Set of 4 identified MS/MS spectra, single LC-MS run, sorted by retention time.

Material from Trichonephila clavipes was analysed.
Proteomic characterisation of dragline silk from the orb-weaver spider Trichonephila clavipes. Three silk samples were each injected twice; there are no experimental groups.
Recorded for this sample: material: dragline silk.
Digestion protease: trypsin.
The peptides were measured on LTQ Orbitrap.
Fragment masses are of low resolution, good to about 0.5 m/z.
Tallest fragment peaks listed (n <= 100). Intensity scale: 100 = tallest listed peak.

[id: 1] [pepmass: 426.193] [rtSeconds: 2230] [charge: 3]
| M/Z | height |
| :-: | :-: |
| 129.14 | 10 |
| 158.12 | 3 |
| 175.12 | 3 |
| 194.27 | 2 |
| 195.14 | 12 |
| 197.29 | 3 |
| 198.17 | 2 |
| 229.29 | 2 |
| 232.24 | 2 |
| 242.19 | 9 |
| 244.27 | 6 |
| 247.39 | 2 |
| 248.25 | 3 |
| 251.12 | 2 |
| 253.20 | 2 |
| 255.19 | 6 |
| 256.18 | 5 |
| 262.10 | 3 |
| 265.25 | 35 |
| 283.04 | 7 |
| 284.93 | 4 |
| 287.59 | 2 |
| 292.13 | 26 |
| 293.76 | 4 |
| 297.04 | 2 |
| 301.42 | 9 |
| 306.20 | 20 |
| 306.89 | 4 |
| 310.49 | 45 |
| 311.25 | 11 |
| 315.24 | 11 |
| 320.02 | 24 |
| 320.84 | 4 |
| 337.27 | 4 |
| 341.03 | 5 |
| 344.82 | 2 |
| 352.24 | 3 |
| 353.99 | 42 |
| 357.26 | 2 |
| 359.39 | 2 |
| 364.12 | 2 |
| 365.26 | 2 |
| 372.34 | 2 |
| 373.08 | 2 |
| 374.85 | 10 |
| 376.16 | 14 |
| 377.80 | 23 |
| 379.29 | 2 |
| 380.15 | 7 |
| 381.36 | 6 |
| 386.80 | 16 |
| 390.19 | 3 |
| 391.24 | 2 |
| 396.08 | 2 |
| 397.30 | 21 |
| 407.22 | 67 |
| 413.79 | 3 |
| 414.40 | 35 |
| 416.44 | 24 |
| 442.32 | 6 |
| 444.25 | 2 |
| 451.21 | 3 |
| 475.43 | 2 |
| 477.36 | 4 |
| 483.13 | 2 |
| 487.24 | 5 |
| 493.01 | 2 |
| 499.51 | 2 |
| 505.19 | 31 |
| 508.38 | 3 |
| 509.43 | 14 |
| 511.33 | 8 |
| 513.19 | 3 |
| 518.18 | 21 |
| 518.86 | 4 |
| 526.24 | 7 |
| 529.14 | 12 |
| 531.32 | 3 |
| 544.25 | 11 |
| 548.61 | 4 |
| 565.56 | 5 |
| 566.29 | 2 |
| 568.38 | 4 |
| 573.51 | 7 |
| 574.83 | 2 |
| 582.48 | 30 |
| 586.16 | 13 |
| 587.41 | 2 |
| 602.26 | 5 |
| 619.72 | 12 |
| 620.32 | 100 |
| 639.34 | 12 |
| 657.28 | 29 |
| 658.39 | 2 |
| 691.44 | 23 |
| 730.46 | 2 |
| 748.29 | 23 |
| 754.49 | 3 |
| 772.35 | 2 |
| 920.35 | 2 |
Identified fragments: 262.10: y2 +DK; 376.16: y3 +N; 505.19: y4 +E; 620.32: y5 +D; 310.49: y5^2; 691.44: y6 +A; 748.29: y7 +G; 374.85: y7^2; 920.35: y9 +GN[+0.9840]; 518.18: y10^2 +D; 582.48: y11^2 +K; 242.19: b2 +LK; 414.40: b4 +DG; 529.14: b5 +N[+0.9840]; 265.25: b5^2; 586.16: b6 +G; 293.76: b6^2; 657.28: b7 +A; 772.35: b8 +D; 386.80: b8^2; 129.14: y1-H2O; 487.24: y4-H2O; 602.26: y5-H2O; 511.33: b5-H2O; 639.34: b7-H2O; 377.80: b8-H2O^2; 658.39: b7 13C
Candidate: LKDGN[+0.9840]GADENDK (confident)
Modifications: deamidation on N5
Molecular formula: C50H81N15O24
Bond coverage: 10 of 11
Source protein: Uncharacterized protein (TNCV_844411, A0A8X7BLG6)
Protein positions: 605-616

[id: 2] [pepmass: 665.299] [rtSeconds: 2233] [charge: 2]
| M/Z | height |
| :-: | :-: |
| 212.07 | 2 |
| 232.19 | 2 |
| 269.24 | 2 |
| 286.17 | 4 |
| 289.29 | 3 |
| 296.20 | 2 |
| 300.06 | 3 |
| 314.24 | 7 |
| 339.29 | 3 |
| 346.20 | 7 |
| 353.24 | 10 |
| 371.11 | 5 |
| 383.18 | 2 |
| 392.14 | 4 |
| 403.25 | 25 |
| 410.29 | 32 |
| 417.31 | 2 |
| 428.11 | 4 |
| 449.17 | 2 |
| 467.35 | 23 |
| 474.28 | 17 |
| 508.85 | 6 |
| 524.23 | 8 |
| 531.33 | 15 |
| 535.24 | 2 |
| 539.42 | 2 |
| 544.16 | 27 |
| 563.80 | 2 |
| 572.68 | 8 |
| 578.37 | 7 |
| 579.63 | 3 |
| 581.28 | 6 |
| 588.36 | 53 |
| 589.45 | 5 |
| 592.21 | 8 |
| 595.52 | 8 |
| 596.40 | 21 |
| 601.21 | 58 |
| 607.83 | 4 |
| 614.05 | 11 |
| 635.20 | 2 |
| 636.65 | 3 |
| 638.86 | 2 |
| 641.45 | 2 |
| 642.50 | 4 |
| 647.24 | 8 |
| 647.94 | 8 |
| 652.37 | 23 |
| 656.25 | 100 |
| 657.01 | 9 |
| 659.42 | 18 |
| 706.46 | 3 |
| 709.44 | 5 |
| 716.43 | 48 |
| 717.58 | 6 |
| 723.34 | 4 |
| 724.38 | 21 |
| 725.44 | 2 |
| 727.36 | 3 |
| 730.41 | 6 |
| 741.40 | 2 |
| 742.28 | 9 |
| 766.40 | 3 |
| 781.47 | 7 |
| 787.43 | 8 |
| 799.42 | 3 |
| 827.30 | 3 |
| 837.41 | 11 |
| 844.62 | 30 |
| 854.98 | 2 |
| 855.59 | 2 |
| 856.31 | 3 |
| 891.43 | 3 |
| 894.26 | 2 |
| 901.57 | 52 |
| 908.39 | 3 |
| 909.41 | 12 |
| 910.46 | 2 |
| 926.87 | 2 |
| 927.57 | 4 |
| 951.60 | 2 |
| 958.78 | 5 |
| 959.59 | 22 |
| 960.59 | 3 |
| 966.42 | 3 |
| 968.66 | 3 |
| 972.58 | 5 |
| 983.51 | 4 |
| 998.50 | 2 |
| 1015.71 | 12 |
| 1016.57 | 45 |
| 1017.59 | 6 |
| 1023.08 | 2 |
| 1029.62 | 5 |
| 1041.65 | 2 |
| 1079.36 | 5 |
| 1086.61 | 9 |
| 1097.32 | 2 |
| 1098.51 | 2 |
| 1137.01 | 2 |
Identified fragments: 232.19: y2 +GR; 289.29: y3 +G; 346.20: y4 +G; 403.25: y5 +G; 474.28: y6 +A; 531.33: y7 +G; 588.36: y8 +G; 659.42: y9 +A; 716.43: y10 +G; 959.59: y13 +GGQ[+0.9840]; 1016.57: y14 +G; 544.16: y15^2 +A; 572.68: y16^2 +G; 601.21: y17^2 +G; 314.24: b5; 742.28: b11; 799.42: b12 +G; 927.57: b14 +GA; 1098.51: b17 +GGG; 998.50: y14-H2O; 296.20: b5-H2O; 353.24: b6-H2O; 410.29: b7-H2O; 467.35: b8-H2O; 596.40: b9-H2O; 724.38: b11-H2O; 781.47: b12-H2O; 909.41: b14-H2O; 966.42: b15-H2O; 286.17: a5; 656.25: precursor-H2O^2; 589.45: y8 13C; 717.58: y10 13C; 960.59: y13 13C; 1017.59: y14 13C
Candidate: GAGGAGGGQ[+0.9840]GAGGAGGGGR (probable)
Modifications: deamidation on Q9
Molecular formula: C49H80N22O22
Bond coverage: 14 of 18

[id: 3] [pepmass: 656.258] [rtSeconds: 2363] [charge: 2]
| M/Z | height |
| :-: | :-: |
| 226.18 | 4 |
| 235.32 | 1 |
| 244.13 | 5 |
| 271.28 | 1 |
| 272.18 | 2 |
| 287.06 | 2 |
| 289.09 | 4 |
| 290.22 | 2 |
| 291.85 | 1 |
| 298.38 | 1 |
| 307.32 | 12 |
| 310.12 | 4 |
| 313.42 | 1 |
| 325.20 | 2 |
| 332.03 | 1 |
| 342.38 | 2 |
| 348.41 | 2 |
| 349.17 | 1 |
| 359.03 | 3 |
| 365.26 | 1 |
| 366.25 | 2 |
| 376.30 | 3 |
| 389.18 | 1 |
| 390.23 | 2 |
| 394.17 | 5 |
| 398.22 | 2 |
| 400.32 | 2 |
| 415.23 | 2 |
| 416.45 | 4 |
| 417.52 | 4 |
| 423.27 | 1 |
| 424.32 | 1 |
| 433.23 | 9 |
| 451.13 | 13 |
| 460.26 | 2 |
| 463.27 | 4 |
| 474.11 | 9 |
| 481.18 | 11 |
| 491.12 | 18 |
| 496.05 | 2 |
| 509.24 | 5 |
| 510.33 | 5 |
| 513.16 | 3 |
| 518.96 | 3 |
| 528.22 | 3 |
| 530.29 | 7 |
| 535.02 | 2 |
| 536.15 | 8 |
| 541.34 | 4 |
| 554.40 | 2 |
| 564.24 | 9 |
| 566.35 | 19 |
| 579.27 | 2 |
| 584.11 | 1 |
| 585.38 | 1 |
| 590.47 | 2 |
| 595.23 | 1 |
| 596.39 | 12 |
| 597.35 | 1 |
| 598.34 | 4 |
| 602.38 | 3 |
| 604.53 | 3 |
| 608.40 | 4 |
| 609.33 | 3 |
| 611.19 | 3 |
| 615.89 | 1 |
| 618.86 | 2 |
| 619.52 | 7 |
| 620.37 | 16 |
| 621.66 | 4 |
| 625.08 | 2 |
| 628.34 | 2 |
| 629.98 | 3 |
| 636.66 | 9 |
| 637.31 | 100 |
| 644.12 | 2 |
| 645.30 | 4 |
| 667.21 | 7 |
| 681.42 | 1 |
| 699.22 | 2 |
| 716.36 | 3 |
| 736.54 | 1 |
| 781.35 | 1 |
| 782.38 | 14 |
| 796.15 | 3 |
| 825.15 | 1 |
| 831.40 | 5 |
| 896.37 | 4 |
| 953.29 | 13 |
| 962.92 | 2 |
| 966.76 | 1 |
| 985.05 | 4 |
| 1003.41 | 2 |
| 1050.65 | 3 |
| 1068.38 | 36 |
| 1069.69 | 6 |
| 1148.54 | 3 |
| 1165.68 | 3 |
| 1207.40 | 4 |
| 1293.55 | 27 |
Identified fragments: 310.12: y2 +YK; 481.18: y4 +GN; 596.39: y5 +D; 667.21: y6 +A; 782.38: y7 +N[+0.9840]; 896.37: y8 +N; 953.29: y9 +G; 1068.38: y10 +D; 244.13: b2 +NE; 359.03: b3 +D; 530.29: b5 +GN; 645.30: b6 +N[+0.9840]; 716.36: b7 +A; 831.40: b8 +D; 463.27: y4-H2O; 579.27: y5-NH3; 226.18: b2-H2O; 398.22: b4-H2O; 513.16: b5-NH3; 699.22: b7-NH3; 1148.54: b11-NH3; 597.35: y5 13C
Candidate: NEDGNN[+0.9840]ADGNYK (probable)
Modifications: deamidation on N6
Molecular formula: C51H74N16O25
Bond coverage: 8 of 11
Source protein: Uncharacterized protein (TNCV_844411, A0A8X7BLG6)
Protein positions: 347-358

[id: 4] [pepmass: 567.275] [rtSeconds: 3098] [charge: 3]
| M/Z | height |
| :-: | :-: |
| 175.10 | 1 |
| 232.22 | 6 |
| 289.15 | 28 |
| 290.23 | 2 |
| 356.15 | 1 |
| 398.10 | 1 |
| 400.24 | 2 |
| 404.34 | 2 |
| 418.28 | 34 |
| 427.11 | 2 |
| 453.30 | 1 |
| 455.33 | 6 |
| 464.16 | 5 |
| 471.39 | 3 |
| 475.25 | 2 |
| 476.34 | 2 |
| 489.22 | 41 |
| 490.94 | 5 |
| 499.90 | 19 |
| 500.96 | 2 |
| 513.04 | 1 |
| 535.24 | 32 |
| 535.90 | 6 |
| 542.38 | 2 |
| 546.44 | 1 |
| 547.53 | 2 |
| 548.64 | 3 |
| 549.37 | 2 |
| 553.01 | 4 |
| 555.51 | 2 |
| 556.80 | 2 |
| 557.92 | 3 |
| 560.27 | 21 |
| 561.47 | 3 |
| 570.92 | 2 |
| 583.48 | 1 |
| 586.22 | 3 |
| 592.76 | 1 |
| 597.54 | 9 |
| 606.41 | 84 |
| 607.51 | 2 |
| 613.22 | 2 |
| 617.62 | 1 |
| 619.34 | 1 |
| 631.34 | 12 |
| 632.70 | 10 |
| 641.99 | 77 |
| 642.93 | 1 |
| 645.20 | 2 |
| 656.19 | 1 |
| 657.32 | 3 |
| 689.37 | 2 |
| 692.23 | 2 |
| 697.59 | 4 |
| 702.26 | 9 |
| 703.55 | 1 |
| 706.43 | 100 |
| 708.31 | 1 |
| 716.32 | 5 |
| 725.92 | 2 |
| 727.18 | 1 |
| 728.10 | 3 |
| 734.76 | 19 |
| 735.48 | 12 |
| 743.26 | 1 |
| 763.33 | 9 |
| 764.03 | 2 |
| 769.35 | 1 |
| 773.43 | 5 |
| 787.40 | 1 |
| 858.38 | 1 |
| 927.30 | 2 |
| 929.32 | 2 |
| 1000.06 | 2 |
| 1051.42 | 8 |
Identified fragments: 232.22: y2 +GR; 289.15: y3 +G; 418.28: y4 +E; 489.22: y5 +A; 560.27: y6 +A; 631.34: y7 +A; 702.26: y8 +A; 773.43: y9 +A; 464.16: b11^2; 499.90: b12^2 +A; 535.24: b13^2 +A; 570.92: b14^2 +A; 606.41: b15^2 +A; 641.99: b16^2 +A; 706.43: b17^2 +E; 400.24: y4-H2O; 455.33: b11-H2O^2; 1051.42: b13-H2O; 597.54: b15-H2O^2; 632.70: b16-H2O^2; 734.76: b18^2 or y18-H2O^2; 763.33: b19^2 or y19-H2O^2
Candidate: RGPGGESGASAAAAAAEGGR (confident)
Modifications: none
Molecular formula: C66H110N26O27
Bond coverage: 8 of 19